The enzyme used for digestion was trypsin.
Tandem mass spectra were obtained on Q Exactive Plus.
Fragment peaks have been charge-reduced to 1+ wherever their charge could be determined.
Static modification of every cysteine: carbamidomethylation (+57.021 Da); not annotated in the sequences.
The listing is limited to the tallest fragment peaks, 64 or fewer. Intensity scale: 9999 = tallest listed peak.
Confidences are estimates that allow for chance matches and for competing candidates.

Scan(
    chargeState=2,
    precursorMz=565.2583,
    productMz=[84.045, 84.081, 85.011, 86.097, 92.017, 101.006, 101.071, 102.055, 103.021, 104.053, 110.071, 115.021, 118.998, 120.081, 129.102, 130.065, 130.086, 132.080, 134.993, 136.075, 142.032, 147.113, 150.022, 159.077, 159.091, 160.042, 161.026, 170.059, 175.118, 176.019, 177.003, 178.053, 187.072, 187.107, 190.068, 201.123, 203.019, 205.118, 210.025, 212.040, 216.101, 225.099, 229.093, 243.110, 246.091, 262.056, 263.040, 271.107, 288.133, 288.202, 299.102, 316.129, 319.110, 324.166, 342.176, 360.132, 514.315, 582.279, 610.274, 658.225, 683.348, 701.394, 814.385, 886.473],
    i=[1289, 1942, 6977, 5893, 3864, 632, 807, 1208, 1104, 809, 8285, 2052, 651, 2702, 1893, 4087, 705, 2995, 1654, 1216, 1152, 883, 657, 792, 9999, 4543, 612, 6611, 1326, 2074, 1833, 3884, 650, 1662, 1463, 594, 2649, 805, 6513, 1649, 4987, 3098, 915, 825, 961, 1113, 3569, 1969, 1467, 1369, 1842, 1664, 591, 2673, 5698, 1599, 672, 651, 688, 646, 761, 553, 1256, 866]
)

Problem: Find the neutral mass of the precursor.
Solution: Mass (neutral) 1128.502 Da, computed as (m/z − 1.00728) × 2.

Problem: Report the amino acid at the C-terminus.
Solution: Residue: valine (V).

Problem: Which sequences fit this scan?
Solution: WEMNNIHSV
Conf.: 98%

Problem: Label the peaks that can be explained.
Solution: 84.045: Imm-E-H2O, 86.097: Imm-L/I, 102.055: Imm-E, 104.053: Imm-M, 110.071: Imm-H, 159.091: Imm-W, 187.107: y2-H2O, 205.118: y2, 288.133: a2, 316.129: b2, 324.166: y3-H2O, 342.176: y3, 360.132: internal MNN, 658.225: b5-NH3, 683.348: y6, 814.385: y7

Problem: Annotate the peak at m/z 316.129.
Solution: m/z 316.129 corresponds to b2, i.e. the first 2 residues (WE), charge 1+.

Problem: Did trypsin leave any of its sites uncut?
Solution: No site was missed.